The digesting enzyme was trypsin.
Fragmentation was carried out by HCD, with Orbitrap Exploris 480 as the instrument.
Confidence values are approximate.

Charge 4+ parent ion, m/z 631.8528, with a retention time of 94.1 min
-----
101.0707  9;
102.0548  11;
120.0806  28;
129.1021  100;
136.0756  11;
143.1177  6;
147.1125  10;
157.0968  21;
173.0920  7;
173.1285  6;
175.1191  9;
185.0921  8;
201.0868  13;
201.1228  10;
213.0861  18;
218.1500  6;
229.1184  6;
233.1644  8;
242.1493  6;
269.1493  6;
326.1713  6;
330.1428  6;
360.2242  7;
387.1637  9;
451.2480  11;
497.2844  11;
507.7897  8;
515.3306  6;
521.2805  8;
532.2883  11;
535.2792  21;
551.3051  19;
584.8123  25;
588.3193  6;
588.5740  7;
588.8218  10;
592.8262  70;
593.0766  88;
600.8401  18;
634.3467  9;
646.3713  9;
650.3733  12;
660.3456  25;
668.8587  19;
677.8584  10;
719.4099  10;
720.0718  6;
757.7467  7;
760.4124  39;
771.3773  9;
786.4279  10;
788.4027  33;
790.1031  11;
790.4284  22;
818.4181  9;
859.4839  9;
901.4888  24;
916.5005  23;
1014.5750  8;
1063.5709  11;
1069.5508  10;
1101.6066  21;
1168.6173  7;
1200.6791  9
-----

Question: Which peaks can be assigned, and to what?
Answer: 147.1125 is y1, 218.1500 is y2, 360.2242 is y4, 497.2844 is y5, 660.3456 is y6, 788.4027 is y7, 901.4888 is y8, 451.2480 is y8^2, 1014.5750 is y9, 507.7897 is y9^2, 1101.6066 is y10, 551.3051 is y10^2, 1200.6791 is y11, 600.8401 is y11^2, 650.3733 is y12^2, 719.4099 is y20^3, 757.7467 is y21^3, 790.1031 is y22^3, 592.8262 is y22^4, 157.0968 is b2, 201.1228 is y2-NH3, 771.3773 is y7-NH3, 129.1021 is a2, 326.1713 is PDL internal, 101.0707 is imm Q, 102.0548 is imm E, 136.0756 is imm Y, 593.0766 is y22^4 13C

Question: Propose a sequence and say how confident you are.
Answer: GVPDLSKLTNAEVVSLLQYHAAAK, 90%